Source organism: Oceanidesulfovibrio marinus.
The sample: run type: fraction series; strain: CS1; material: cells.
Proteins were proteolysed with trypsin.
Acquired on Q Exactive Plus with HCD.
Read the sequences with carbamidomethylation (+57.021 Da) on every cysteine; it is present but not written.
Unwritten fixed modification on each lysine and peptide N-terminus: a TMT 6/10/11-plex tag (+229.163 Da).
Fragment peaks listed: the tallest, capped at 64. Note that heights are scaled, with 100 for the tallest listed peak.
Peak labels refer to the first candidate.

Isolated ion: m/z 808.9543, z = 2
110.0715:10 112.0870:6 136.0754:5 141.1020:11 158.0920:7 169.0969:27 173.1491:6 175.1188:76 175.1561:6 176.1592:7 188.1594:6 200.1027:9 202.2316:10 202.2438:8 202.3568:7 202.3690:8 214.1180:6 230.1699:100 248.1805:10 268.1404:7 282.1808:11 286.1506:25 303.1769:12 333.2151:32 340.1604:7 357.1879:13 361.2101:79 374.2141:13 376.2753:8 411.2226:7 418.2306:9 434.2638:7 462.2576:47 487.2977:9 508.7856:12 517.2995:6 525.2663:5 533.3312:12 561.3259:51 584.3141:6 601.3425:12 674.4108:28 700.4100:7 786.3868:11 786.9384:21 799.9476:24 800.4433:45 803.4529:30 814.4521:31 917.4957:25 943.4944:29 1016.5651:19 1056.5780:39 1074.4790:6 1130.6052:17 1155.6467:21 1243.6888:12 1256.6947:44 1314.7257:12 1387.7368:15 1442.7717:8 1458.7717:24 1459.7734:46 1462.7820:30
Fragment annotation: [(112.0870, "immonium R-NH3"), (158.0920, "y1-NH3"), (175.1188, "y1"), (200.1027, "internal AQ"), (214.1180, "internal NV"), (230.1699, "cleaved tag"), (286.1506, "y2-NH3"), (303.1769, "y2"), (333.2151, "a1"), (357.1879, "y3-NH3"), (361.2101, "b1"), (374.2141, "y3"), (434.2638, "a2"), (462.2576, "b2"), (487.2977, "y4"), (533.3312, "a3"), (561.3259, "b3"), (584.3141, "y5-NH3"), (601.3425, "y5"), (674.4108, "b4"), (700.4100, "y6"), (799.9476, "precursor-H2O^2+"), (800.4433, "precursor-NH3^2+"), (803.4529, "b5"), (814.4521, "y7"), (917.4957, "b6"), (943.4944, "y8"), (1016.5651, "b7"), (1056.5780, "y9"), (1130.6052, "b8"), (1155.6467, "y10"), (1243.6888, "b9"), (1256.6947, "y11"), (1314.7257, "b10")]
Assignment: MTVLENVNLAQR
Confidence: almost certain
Modified residues: only the fixed ones | Molecular formula: C66[13C]4H122N19[15N]O21S | Precursor mass error: +1.3 ppm | Cleavage: one end was not made by the enzyme